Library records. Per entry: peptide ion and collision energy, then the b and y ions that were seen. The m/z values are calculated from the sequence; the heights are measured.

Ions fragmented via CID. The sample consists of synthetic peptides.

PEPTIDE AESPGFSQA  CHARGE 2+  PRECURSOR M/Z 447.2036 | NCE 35
mz = 822.363 | i = 1 | label = y8+
mz = 804.352 | i = 8 | label = b8+
mz = 693.320 | i = 12 | label = y7+
mz = 676.294 | i = 11 | label = b7+
mz = 606.288 | i = 32 | label = y6+
mz = 589.262 | i = 100 | label = b6+
mz = 509.235 | i = 3 | label = y5+
mz = 452.214 | i = 1 | label = y4+
mz = 442.193 | i = 2 | label = b5+
mz = 385.172 | i = 16 | label = b4+
mz = 305.146 | i = 84 | label = y3+
mz = 288.119 | i = 24 | label = b3+
mz = 218.114 | i = 9 | label = y2+
mz = 201.087 | i = 19 | label = b2+

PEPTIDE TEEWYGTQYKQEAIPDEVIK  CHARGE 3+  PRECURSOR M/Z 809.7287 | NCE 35
mz = 1939.871 | i = 1 | label = b16+
mz = 1727.791 | i = 1 | label = b14+
mz = 1661.875 | i = 1 | label = y14+
mz = 1614.707 | i = 1 | label = b13+
mz = 1543.670 | i = 1 | label = b12+
mz = 1414.627 | i = 2 | label = b11+
mz = 1286.569 | i = 4 | label = b10+
mz = 1269.705 | i = 1 | label = y11+
mz = 1158.474 | i = 6 | label = b9+
mz = 1141.610 | i = 7 | label = y10+
mz = 1084.495 | i = 1 | label = b18++
mz = 1034.960 | i = 24 | label = b17++
mz = 1013.551 | i = 12 | label = y9+
mz = 995.411 | i = 3 | label = b8+
mz = 970.439 | i = 1 | label = b16++
mz = 941.483 | i = 37 | label = y16++
mz = 912.926 | i = 1 | label = b15++
mz = 884.509 | i = 30 | label = y8+
mz = 867.352 | i = 3 | label = b7+
mz = 864.399 | i = 38 | label = b14++
mz = 859.952 | i = 24 | label = y15++
mz = 831.441 | i = 6 | label = y14++
mz = 813.472 | i = 1 | label = y7+
mz = 780.917 | i = 4 | label = y13++
mz = 772.339 | i = 28 | label = b12++
mz = 766.304 | i = 4 | label = b6+
mz = 716.888 | i = 7 | label = y12++
mz = 709.283 | i = 10 | label = b5+
mz = 707.817 | i = 7 | label = b11++
mz = 700.388 | i = 100 | label = y6+
mz = 643.788 | i = 1 | label = b10++
mz = 635.356 | i = 10 | label = y11++
mz = 603.335 | i = 2 | label = y5+
mz = 571.309 | i = 5 | label = y10++
mz = 546.219 | i = 10 | label = b4+
mz = 507.279 | i = 1 | label = y9++
mz = 488.308 | i = 5 | label = y4+
mz = 407.239 | i = 1 | label = y7++
mz = 360.140 | i = 7 | label = b3+
mz = 359.265 | i = 1 | label = y3+
mz = 350.697 | i = 2 | label = y6++
mz = 260.197 | i = 1 | label = y2+
mz = 244.658 | i = 1 | label = y4++
mz = 231.098 | i = 1 | label = b2+

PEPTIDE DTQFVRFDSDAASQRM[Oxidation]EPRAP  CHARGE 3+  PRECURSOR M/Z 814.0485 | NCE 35
mz = 1568.698 | i = 1 | label = b14+
mz = 1440.639 | i = 1 | label = b13+
mz = 1353.607 | i = 1 | label = b12+
mz = 1344.632 | i = 1 | label = y12+
mz = 1282.570 | i = 2 | label = b11+
mz = 1211.533 | i = 51 | label = b10+
mz = 1163.056 | i = 1 | label = y20++
mz = 1163.037 | i = 1 | label = b20++
mz = 1158.568 | i = 1 | label = y10+
mz = 1096.506 | i = 6 | label = b9+
mz = 1087.531 | i = 1 | label = y9+
mz = 1049.468 | i = 3 | label = b18++
mz = 1009.474 | i = 33 | label = b8+
mz = 1000.942 | i = 100 | label = b17++
mz = 1000.499 | i = 2 | label = y8+
mz = 936.421 | i = 3 | label = b16++
mz = 925.434 | i = 2 | label = y16++
mz = 894.447 | i = 4 | label = b7+
mz = 862.903 | i = 6 | label = b15++
mz = 847.384 | i = 3 | label = y15++
mz = 784.852 | i = 3 | label = b14++
mz = 773.849 | i = 5 | label = y14++
mz = 747.378 | i = 4 | label = b6+
mz = 716.340 | i = 37 | label = y6+
mz = 716.336 | i = 37 | label = y13++
mz = 677.307 | i = 1 | label = b12++
mz = 672.820 | i = 2 | label = y12++
mz = 641.789 | i = 1 | label = b11++
mz = 615.306 | i = 83 | label = y11++
mz = 606.270 | i = 4 | label = b10++
mz = 579.788 | i = 1 | label = y10++
mz = 569.304 | i = 3 | label = y5+
mz = 548.757 | i = 1 | label = b9++
mz = 500.753 | i = 1 | label = y8++
mz = 492.209 | i = 2 | label = b4+
mz = 440.262 | i = 71 | label = y4+
mz = 436.724 | i = 1 | label = y7++
mz = 345.140 | i = 1 | label = b3+
mz = 343.209 | i = 3 | label = y3+

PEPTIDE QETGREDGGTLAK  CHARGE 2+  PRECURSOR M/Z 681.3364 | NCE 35
mz = 1233.607 | i = 6 | label = y12+
mz = 1215.560 | i = 40 | label = b12+
mz = 1144.523 | i = 27 | label = b11+
mz = 1104.564 | i = 15 | label = y11+
mz = 1031.439 | i = 11 | label = b10+
mz = 1003.517 | i = 6 | label = y10+
mz = 946.495 | i = 6 | label = y9+
mz = 930.391 | i = 3 | label = b9+
mz = 873.370 | i = 2 | label = b8+
mz = 816.348 | i = 87 | label = b7+
mz = 790.394 | i = 8 | label = y8+
mz = 701.321 | i = 8 | label = b6+
mz = 661.352 | i = 12 | label = y7+
mz = 617.307 | i = 9 | label = y12++
mz = 608.284 | i = 20 | label = b12++
mz = 572.765 | i = 19 | label = b11++
mz = 572.279 | i = 19 | label = b5+
mz = 552.786 | i = 70 | label = y11++
mz = 546.325 | i = 100 | label = y6+
mz = 516.223 | i = 8 | label = b10++
mz = 502.262 | i = 2 | label = y10++
mz = 489.303 | i = 6 | label = y5+
mz = 465.699 | i = 2 | label = b9++
mz = 437.188 | i = 1 | label = b8++
mz = 432.282 | i = 3 | label = y4+
mz = 416.178 | i = 2 | label = b4+
mz = 359.156 | i = 1 | label = b3+
mz = 351.164 | i = 1 | label = b6++
mz = 331.234 | i = 7 | label = y3+
mz = 331.179 | i = 7 | label = y7++
mz = 258.108 | i = 3 | label = b2+
mz = 218.150 | i = 12 | label = y2+

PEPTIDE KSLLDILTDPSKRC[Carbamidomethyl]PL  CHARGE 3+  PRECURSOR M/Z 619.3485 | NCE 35
mz = 1414.736 | i = 1 | label = y12+
mz = 1299.709 | i = 1 | label = y11+
mz = 1186.625 | i = 1 | label = y10+
mz = 1183.657 | i = 1 | label = b11+
mz = 1073.541 | i = 1 | label = y9+
mz = 999.572 | i = 25 | label = b9+
mz = 972.493 | i = 1 | label = y8+
mz = 884.545 | i = 1 | label = b8+
mz = 864.472 | i = 100 | label = y15++
mz = 862.972 | i = 1 | label = b15++
mz = 857.466 | i = 9 | label = y7+
mz = 820.956 | i = 25 | label = y14++
mz = 814.445 | i = 1 | label = b14++
mz = 783.497 | i = 2 | label = b7+
mz = 764.414 | i = 11 | label = y13++
mz = 760.413 | i = 3 | label = y6+
mz = 734.430 | i = 1 | label = b13++
mz = 707.872 | i = 13 | label = y12++
mz = 673.381 | i = 3 | label = y5+
mz = 670.413 | i = 3 | label = b6+
mz = 656.380 | i = 1 | label = b12++
mz = 650.358 | i = 14 | label = y11++
mz = 593.816 | i = 3 | label = y10++
mz = 557.329 | i = 3 | label = b5+
mz = 548.816 | i = 1 | label = b10++
mz = 545.286 | i = 3 | label = y4+
mz = 537.274 | i = 3 | label = y9++
mz = 486.750 | i = 2 | label = y8++
mz = 442.302 | i = 1 | label = b4+
mz = 429.237 | i = 81 | label = y7++
mz = 389.185 | i = 1 | label = y3+
mz = 380.710 | i = 2 | label = y6++
mz = 337.194 | i = 1 | label = y5++
mz = 329.218 | i = 1 | label = b3+
mz = 279.168 | i = 1 | label = b5++
mz = 229.155 | i = 1 | label = y2+
mz = 216.134 | i = 1 | label = b2+

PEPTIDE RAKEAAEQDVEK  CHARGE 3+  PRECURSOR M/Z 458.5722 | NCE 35
mz = 1146.564 | i = 1 | label = y10+
mz = 1098.554 | i = 1 | label = b10+
mz = 1018.469 | i = 1 | label = y9+
mz = 999.485 | i = 1 | label = b9+
mz = 889.426 | i = 4 | label = y8+
mz = 884.458 | i = 1 | label = b8+
mz = 818.389 | i = 14 | label = y7+
mz = 756.400 | i = 6 | label = b7+
mz = 747.352 | i = 24 | label = y6+
mz = 627.357 | i = 9 | label = b6+
mz = 618.309 | i = 25 | label = y5+
mz = 614.302 | i = 18 | label = b11++
mz = 609.304 | i = 2 | label = y11++
mz = 573.786 | i = 1 | label = y10++
mz = 556.320 | i = 17 | label = b5+
mz = 549.781 | i = 10 | label = b10++
mz = 509.738 | i = 1 | label = y9++
mz = 500.246 | i = 100 | label = b9++
mz = 490.251 | i = 13 | label = y4+
mz = 485.283 | i = 11 | label = b4+
mz = 445.217 | i = 2 | label = y8++
mz = 442.733 | i = 4 | label = b8++
mz = 409.698 | i = 4 | label = y7++
mz = 378.704 | i = 8 | label = b7++
mz = 375.224 | i = 32 | label = y3+
mz = 374.180 | i = 3 | label = y6++
mz = 356.240 | i = 22 | label = b3+
mz = 314.182 | i = 11 | label = b6++
mz = 309.658 | i = 1 | label = y5++
mz = 278.664 | i = 16 | label = b5++
mz = 276.155 | i = 7 | label = y2+
mz = 243.145 | i = 5 | label = b4++
mz = 228.146 | i = 5 | label = b2+
mz = 188.116 | i = 1 | label = y3++
mz = 178.624 | i = 1 | label = b3++
mz = 147.113 | i = 10 | label = y1+

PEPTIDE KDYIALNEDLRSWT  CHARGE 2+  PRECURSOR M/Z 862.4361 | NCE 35
mz = 1595.770 | i = 14 | label = y13+
mz = 1480.743 | i = 16 | label = y12+
mz = 1418.727 | i = 3 | label = b12+
mz = 1331.695 | i = 7 | label = b11+
mz = 1317.680 | i = 15 | label = y11+
mz = 1204.596 | i = 70 | label = y10+
mz = 1175.594 | i = 11 | label = b10+
mz = 1133.559 | i = 47 | label = y9+
mz = 1062.510 | i = 65 | label = b9+
mz = 1020.474 | i = 55 | label = y8+
mz = 947.483 | i = 8 | label = b8+
mz = 906.432 | i = 17 | label = y7+
mz = 818.441 | i = 6 | label = b7+
mz = 802.907 | i = 100 | label = b13++
mz = 798.389 | i = 4 | label = y13++
mz = 777.389 | i = 17 | label = y6+
mz = 709.867 | i = 12 | label = b12++
mz = 704.398 | i = 25 | label = b6+
mz = 666.351 | i = 16 | label = b11++
mz = 662.362 | i = 87 | label = y5+
mz = 659.344 | i = 2 | label = y11++
mz = 591.314 | i = 12 | label = b5+
mz = 588.301 | i = 1 | label = b10++
mz = 567.283 | i = 1 | label = y9++
mz = 549.278 | i = 16 | label = y4+
mz = 520.277 | i = 11 | label = b4+
mz = 474.245 | i = 2 | label = b8++
mz = 407.193 | i = 5 | label = b3+
mz = 393.177 | i = 2 | label = y3+
mz = 306.145 | i = 1 | label = y2+
mz = 244.129 | i = 3 | label = b2+

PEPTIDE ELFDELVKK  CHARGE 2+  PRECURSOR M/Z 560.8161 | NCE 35
mz = 974.519 | i = 7 | label = b8+
mz = 878.498 | i = 100 | label = y7+
mz = 846.424 | i = 13 | label = b7+
mz = 747.356 | i = 7 | label = b6+
mz = 731.430 | i = 36 | label = y6+
mz = 634.272 | i = 3 | label = b5+
mz = 616.403 | i = 98 | label = y5+
mz = 505.229 | i = 19 | label = b4+
mz = 496.295 | i = 28 | label = y8++
mz = 487.360 | i = 32 | label = y4+
mz = 439.753 | i = 42 | label = y7++
mz = 390.202 | i = 3 | label = b3+
mz = 374.276 | i = 11 | label = y3+
mz = 366.219 | i = 2 | label = y6++
mz = 275.208 | i = 19 | label = y2+
mz = 244.184 | i = 1 | label = y4++
mz = 243.134 | i = 16 | label = b2+